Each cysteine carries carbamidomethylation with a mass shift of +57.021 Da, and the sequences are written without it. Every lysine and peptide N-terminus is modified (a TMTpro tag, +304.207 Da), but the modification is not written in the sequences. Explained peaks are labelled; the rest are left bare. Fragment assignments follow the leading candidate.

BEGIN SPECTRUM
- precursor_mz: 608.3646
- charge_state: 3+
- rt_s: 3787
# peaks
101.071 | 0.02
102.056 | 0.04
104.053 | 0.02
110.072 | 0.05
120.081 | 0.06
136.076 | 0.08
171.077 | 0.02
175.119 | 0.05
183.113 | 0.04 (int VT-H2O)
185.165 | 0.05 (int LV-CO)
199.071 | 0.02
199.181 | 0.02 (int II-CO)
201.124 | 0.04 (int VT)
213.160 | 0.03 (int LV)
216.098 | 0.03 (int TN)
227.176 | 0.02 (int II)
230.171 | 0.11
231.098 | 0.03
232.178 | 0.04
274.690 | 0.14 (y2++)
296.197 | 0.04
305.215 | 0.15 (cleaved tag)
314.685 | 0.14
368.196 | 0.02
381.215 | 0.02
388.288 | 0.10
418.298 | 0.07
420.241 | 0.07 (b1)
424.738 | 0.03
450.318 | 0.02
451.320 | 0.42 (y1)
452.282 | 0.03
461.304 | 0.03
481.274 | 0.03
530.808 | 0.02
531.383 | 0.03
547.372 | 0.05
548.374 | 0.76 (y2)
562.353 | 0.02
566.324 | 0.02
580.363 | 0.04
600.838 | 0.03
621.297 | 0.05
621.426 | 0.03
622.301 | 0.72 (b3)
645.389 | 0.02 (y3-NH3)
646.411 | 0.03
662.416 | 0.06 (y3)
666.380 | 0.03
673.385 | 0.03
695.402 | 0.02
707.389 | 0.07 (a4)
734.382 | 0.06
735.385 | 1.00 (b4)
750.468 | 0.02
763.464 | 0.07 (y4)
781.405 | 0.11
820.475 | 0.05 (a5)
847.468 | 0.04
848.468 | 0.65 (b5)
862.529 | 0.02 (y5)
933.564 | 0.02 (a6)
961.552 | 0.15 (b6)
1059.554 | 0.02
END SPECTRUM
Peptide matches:
1. DSDIILVTNPK (confidence 99%)
Chemical formula: C69[13C]14H141N15[15N]4O25 | Monoisotopic mass: 1822.0697 Da | Error: +1.2 ppm | Explained intensity: 73% | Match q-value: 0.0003 | Measured neutral mass: 1822.072 Da | Order not fixed by the main ion series: S2-D3

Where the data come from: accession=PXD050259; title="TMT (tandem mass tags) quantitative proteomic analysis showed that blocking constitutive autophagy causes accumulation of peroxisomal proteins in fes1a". The sample under study is from Arabidopsis thaliana. The sample: material: seedlings; medium: MS solid medium. Digestion protease: trypsin. MS2 spectra: HCD, acquired on Q Exactive HF.